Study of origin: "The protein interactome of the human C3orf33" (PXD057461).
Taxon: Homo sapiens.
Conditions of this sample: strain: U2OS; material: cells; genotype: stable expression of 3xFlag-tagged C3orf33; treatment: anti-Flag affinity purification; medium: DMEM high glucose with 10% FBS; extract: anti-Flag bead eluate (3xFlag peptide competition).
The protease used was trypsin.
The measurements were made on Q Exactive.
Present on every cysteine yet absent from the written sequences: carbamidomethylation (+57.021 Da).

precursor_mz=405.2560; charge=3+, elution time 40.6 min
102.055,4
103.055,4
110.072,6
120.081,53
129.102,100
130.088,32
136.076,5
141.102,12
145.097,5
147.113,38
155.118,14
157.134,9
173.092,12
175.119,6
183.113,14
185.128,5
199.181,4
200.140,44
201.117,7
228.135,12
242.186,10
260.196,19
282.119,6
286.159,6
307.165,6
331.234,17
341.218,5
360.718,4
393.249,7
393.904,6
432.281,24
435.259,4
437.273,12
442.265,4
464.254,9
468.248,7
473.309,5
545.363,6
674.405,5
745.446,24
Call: NLLKAELTALK 99%
Modifications: none; Molecular formula: C55H100N14O16; Precursor mass error: +1.6 ppm; Backbone bonds with an ion: 9 of 10; Protein: Protein C3orf33 (C3orf33, Q6P1S2); Protein's organism: Homo sapiens; Order taken from the database: N1-L2
Peak annotations: Imm-E at 102.06 | y1-H2O at 129.10 | y1-NH3 at 130.09 | internal TA-CO at 145.10 | y1 at 147.11 | internal AL-CO at 157.13 | internal TA at 173.09 | internal AL at 185.13 | a2 at 200.14 | b2 at 228.14 | y2-H2O at 242.19 | y2 at 260.20 | y3 at 331.23 | b3 at 341.22 | y4 at 432.28 | y8^2 at 437.27 | b8^2 at 442.27 | y5 at 545.36 | y6 at 674.41 | y7 at 745.45